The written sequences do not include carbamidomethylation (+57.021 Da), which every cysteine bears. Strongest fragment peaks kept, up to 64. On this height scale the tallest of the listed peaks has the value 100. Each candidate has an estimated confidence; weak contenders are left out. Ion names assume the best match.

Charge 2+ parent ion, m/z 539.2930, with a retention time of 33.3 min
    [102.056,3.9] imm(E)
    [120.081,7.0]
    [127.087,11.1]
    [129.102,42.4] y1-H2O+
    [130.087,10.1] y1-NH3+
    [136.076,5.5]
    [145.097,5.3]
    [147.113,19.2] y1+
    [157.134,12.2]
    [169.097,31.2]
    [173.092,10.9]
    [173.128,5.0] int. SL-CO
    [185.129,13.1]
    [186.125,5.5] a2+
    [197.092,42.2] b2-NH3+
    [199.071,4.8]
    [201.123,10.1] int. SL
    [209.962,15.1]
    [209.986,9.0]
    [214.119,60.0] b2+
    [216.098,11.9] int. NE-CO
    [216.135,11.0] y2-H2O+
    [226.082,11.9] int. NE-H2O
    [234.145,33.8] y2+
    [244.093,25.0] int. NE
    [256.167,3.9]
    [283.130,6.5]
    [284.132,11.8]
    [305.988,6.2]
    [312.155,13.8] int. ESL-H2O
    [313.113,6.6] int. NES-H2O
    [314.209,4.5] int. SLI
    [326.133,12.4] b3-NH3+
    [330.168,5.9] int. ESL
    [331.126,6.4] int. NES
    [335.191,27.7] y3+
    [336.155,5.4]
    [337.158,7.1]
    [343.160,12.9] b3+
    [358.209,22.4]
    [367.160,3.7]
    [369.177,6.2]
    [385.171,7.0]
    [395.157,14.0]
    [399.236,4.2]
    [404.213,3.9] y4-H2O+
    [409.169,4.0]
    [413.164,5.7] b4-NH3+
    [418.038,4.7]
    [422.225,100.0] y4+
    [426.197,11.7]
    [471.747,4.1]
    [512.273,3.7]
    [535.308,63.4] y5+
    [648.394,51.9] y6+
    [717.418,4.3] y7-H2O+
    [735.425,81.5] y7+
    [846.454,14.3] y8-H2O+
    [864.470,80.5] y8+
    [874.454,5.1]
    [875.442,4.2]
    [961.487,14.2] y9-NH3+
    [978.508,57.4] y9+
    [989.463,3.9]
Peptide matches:
  VNESLISTSK (0.99)
PTMs: none
Molecular formula: C45H80N12O18
Calculated monoisotopic mass: 1076.5714 Da
Precursor mass error: +0.1 ppm
Matched intensity: 76%
Protein: Phage capsid family (CD630_p040, Q17ZS7)
Position in protein: 308-317
Neutral mass: 1076.571 Da

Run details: The specimen is from Clostridioides difficile 630. Conditions of this sample: strain: 630; material: spores; extract: total spore proteins, urea 8 M. Proteolysis was carried out with trypsin. Data were collected with HCD fragmentation on Q Exactive HF.